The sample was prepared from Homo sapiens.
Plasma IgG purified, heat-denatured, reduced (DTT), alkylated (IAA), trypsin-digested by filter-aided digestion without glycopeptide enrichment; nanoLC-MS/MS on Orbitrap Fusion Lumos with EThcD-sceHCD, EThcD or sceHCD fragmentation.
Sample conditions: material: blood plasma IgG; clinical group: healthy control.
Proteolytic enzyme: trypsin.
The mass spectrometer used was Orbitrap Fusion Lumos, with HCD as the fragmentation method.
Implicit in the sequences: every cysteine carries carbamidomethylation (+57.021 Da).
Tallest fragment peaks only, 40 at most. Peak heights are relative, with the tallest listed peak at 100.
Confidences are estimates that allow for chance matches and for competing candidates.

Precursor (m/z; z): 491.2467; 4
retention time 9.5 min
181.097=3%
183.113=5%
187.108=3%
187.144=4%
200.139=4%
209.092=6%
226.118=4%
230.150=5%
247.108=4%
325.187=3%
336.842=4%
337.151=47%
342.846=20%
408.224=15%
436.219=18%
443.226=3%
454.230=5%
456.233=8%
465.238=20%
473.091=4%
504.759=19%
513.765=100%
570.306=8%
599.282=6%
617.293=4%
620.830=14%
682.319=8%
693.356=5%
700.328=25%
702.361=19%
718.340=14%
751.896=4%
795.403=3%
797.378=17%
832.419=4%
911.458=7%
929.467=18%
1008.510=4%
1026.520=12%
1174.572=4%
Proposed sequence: no reliable match